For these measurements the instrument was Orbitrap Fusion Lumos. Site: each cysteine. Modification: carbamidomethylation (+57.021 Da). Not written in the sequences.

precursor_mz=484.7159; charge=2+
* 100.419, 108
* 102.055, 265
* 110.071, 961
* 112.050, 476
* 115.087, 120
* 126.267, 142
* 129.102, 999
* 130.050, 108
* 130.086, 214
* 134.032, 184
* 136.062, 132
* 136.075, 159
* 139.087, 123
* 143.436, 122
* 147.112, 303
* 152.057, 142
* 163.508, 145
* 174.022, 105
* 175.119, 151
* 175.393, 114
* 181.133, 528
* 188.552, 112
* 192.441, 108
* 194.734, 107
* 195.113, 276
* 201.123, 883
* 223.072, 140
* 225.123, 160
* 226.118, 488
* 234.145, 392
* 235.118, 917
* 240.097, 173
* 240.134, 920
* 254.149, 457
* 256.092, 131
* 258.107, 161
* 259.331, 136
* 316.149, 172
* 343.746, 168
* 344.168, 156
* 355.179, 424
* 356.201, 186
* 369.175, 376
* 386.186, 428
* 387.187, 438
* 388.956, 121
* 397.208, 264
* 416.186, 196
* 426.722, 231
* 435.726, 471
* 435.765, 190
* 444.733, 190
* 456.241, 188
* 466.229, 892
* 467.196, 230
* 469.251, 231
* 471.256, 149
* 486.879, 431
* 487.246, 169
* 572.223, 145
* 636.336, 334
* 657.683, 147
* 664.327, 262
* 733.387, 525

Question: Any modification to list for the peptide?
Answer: Yes. Present: phosphorylation on S3.

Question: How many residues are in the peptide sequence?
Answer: 8 residues.

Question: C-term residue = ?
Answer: Lysine (K)

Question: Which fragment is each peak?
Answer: y1 +K 147.112, y2 +S 234.145, y3 +Y 397.208, y7++ 416.186, b2 +HP 235.118, b5 +S(ph)AV 572.223, y1-H2O 129.102, y1-NH3 130.086, y6-H3PO4 636.336, y7-H3PO4 733.387, p-H3PO4++ 435.726, imm H 110.071, imm Y 136.075

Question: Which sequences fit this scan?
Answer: HPS(ph)AVYSK
Reliability: 99%
Other candidates: nothing close

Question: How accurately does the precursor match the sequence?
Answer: The deviation from the calculated m/z of 484.7155 is +0.8 ppm.

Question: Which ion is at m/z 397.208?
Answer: It is y3 at m/z 397.208: the last 3 residues (YSK), charge 1+.